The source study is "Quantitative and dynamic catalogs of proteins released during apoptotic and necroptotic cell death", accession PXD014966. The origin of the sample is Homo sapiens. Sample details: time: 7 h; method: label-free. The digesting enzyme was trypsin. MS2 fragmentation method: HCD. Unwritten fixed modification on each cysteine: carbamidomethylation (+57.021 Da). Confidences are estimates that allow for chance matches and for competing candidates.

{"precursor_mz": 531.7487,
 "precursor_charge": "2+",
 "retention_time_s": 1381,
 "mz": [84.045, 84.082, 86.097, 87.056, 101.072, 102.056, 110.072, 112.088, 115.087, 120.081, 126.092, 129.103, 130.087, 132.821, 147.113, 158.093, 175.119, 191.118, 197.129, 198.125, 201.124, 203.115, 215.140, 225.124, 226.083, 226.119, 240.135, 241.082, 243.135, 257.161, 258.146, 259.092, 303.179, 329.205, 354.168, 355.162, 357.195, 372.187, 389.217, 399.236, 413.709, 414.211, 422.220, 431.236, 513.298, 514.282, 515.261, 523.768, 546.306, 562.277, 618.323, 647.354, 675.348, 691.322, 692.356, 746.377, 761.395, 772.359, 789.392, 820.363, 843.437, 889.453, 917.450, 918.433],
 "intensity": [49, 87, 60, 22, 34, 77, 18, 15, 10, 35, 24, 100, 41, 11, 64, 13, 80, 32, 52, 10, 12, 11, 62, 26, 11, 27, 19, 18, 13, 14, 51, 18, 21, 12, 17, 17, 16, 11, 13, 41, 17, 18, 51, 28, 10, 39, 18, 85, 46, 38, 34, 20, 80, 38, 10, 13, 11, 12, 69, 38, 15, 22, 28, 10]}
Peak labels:
175.119: y1
303.179: y2
431.236: y3
562.277: y4
691.322: y5
820.363: y6
243.135: b2
158.093: y1-NH3
414.211: y3-NH3
225.124: b2-H2O
354.168: b3-H2O
102.056: a1
215.140: a2
84.045: immonium E-H2O
86.097: immonium L/I
101.072: immonium Q
112.088: immonium R-NH3
Proposed peptide: ELEEMQQR (99%)
Elemental formula: C42H71N13O17S
Theoretical neutral mass: 1061.4812 Da
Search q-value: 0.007
Protein match: Differentially expressed in FDCP 6 homolog (DEF6, Q9H4E7)
Protein positions: 430-437